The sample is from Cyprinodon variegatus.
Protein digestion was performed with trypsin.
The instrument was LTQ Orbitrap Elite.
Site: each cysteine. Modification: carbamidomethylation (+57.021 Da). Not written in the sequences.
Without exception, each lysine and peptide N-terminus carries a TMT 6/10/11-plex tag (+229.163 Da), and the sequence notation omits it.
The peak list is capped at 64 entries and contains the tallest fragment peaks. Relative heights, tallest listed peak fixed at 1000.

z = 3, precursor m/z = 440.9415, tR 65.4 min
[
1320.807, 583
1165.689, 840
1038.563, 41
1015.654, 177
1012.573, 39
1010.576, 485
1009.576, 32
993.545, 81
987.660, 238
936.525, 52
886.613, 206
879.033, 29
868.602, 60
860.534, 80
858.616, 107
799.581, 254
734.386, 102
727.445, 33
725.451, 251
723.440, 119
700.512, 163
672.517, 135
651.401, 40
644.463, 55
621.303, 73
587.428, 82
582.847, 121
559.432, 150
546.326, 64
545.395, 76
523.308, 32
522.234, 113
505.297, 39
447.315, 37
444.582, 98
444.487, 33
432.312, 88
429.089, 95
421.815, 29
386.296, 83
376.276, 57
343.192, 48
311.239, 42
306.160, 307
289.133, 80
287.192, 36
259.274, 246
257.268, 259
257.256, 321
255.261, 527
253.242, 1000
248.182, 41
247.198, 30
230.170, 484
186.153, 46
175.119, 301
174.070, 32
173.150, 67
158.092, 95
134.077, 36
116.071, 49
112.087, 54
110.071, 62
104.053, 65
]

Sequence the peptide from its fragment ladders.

Neutral mass 1319.803 Da (precursor m/z 440.9415, 3+).

y ions, from the C-terminus, starting at water plus a proton (19.018):
y1 175.119: +156.101 = R
y2 306.160: +131.041 = M
y4 522.234: +216.074 = possibly D + T, or E + S (order not shown)
y5 621.303: +99.069 = V
y6 734.386: +113.083 = L/I
Step from the last y ion to MH+: 586.42 = K(+229.16) with the terminal +229.16

The b series is read from the N-terminus and starts from a proton (1.007):
b1 587.428: +586.421 = K(+229.16) with the terminal +229.16
b2 700.512: +113.084 = L/I
b3 799.581: +99.069 = V
b4 886.613: +87.032 = S
b5 1015.654: +129.041 = E
Gap from the last b ion to MH+ - H2O: 287.15 = possibly M + R, or T + W (order not shown)

Answer: the peptide is KLVSEMR, with calculated mass 1319.800 Da. The masses do not tell L from I, so that choice is not read from the ladders.

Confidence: 99%
Fragment matches: 1320.807 parent; 230.170 intact tag; 306.160 y(2); 175.119 y(1); 799.581 b(3); 987.660 a(5); 886.613 b(4); 1015.654 b(5); 700.512 b(2); 559.432 a(1); 672.517 a(2); 522.234 y(4); 858.616 a(4); 734.386 y(6); 158.092 y(1)-NH3; 587.428 b(1); 289.133 y(2)-NH3; 621.303 y(5); 104.053 imm M; 868.602 b(4)-H2O; 112.087 imm R-NH3